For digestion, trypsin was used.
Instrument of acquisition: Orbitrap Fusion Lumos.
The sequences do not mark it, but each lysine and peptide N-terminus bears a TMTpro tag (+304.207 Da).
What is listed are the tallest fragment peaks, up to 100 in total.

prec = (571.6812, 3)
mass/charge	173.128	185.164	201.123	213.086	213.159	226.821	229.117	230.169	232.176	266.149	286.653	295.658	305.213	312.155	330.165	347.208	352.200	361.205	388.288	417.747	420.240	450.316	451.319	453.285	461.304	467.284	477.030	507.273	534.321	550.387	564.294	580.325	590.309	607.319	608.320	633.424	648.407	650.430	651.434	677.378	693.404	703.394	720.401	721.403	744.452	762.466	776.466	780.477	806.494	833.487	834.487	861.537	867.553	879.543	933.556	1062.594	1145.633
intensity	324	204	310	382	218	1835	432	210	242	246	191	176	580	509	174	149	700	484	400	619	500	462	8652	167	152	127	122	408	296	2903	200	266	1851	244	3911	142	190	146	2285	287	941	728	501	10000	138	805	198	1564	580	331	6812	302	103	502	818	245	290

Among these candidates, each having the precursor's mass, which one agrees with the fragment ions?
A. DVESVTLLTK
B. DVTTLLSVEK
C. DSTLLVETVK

Answer: C

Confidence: very high, 99%
Assignments:
173.128	int. TV-CO
185.164	int. LV-CO
201.123	int. TV
213.159	int. LV
229.117	int. VE
305.213	cleaved tag
312.155	int. VET-H2O
330.165	int. VET
420.240	b1
451.319	y1
507.273	b2
550.387	y2
580.325	a3
590.309	b3-H2O
608.320	b3
633.424	y3-H2O
651.434	y3
693.404	a4
703.394	b4-H2O
721.403	b4
762.466	y4-H2O
780.477	y4
806.494	a5
834.487	b5
861.537	y5-H2O
879.543	y5
933.556	b6
1062.594	b7
1145.633	b8-H2O